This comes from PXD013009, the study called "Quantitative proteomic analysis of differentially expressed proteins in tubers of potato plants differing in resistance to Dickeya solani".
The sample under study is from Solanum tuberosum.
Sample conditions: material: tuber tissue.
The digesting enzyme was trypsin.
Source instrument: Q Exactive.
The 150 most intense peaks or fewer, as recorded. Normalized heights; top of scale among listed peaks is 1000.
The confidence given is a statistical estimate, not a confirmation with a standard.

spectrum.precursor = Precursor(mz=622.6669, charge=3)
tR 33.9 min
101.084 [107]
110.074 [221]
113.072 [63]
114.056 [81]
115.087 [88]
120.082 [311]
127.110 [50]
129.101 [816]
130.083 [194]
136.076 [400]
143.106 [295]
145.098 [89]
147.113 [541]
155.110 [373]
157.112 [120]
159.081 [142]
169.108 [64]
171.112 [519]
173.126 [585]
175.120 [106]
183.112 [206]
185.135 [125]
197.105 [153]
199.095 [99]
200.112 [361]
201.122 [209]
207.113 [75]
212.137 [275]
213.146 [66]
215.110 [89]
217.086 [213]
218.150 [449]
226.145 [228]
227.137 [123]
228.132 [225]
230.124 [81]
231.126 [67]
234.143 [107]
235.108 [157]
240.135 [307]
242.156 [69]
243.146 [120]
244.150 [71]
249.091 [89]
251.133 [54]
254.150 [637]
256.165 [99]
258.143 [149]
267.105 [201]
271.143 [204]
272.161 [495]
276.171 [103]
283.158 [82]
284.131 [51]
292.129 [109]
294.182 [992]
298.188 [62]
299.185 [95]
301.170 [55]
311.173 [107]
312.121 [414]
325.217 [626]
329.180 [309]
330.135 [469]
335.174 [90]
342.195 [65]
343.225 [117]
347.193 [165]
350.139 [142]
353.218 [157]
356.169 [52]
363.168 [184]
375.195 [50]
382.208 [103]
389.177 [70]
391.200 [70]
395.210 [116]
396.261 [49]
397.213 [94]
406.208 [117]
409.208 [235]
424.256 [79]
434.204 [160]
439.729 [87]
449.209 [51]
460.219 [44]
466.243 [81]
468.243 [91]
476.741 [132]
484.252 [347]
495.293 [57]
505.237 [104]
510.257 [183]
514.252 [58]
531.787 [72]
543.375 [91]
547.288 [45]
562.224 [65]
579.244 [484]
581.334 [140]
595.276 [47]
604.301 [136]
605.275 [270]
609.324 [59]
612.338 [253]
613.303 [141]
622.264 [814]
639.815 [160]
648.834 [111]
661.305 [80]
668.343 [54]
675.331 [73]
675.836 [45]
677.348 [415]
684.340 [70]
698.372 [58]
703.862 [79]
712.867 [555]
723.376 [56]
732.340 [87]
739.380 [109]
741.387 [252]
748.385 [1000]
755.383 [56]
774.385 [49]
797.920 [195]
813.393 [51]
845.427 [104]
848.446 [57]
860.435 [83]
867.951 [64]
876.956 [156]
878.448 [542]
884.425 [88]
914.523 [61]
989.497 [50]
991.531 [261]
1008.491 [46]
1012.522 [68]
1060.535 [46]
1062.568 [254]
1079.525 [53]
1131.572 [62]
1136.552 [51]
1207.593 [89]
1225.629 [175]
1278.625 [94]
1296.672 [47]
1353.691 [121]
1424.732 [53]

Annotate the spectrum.
147.11 = y1+ | 218.15 = y2+ | 347.19 = y3+ | 484.25 = y4+ | 741.39 = y6+ | 878.45 = y7+ | 439.73 = y7++ | 991.53 = y8+ | 1062.57 = y9+ | 531.79 = y9++ | 1225.63 = y10+ | 1296.67 = y11+ | 648.83 = y11++ | 1353.69 = y12+ | 677.35 = y12++ | 1424.73 = y13+ | 712.87 = y13++ | 748.39 = y14++ | 797.92 = y15++ | 848.45 = y16++ | 876.96 = y17++ | 171.11 = b2+ | 272.16 = b3+ | 860.44 = b17++ | 129.10 = y1-H2O+ | 201.12 = y2-NH3+ | 329.18 = y3-H2O+ | 466.24 = y4-H2O+ | 723.38 = y6-H2O+ | 668.34 = y12-H2O++ | 703.86 = y13-H2O++ | 739.38 = y14-H2O++ | 867.95 = y17-H2O++ | 254.15 = b3-H2O+ | 353.22 = b4-H2O+ | 424.26 = b5-H2O+ | 495.29 = b6-H2O+ | 207.11 = internal AY-CO | 235.11 = internal AY | 240.14 = internal EK-H2O | 258.14 = internal EK | 292.13 = internal GAY | 363.17 = internal AGAY | 110.07 = imm(H) | 136.08 = imm(Y)

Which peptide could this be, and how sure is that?
LGTVAAGAYALHEKHEAK
Confidence in the match: secure
Other contenders: none in contention

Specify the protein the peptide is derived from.
ASR1 protein (KY290_022092, A0ABQ7V3D8), residues 40 to 57 (other genes whose proteins hold it: 4).

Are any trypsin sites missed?
The peptide has 1, after K14.

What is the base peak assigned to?
m/z 748.385 represents y14++, namely the last 14 residues (AAGAYALHEKHEAK), charge 2+.

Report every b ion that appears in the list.
b2, b3 and b17.